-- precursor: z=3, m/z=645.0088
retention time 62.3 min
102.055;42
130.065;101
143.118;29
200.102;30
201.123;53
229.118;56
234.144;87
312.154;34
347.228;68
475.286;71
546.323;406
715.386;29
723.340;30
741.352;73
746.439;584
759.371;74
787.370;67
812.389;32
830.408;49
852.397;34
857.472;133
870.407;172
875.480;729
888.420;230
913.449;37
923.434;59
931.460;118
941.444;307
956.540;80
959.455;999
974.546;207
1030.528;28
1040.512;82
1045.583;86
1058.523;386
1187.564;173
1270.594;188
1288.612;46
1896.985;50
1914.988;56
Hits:
#1 EDLRSWTAVETVAQISK (prob. 0.99)
Mass error: +4.8 ppm | Intensity explained: 90% | Precursor neutral mass: 1932.005 Da | Order not shown by the fragments: E1-W6, S16-K17
Fragment annotation: a1 102.055 | int(AQ) 200.102 | int(TV) 201.123 | int(DL) 229.118 | y2 234.144 | y3 347.228 | y4 475.286 | y5 546.323 | y7 746.439 | a6 759.371 | b6 787.370 | y8-H2O 857.472 | b7-H2O 870.407 | y8 875.480 | b7 888.420 | a8 931.460 | b8-H2O 941.444 | y9-H2O 956.540 | b8 959.455 | y9 974.546 | a9 1030.528 | b9-H2O 1040.512 | y10 1045.583 | b9 1058.523 | b10 1187.564 | b11-H2O 1270.594 | b11 1288.612

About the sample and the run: Species sampled: Bos taurus. No protease was added before measurement.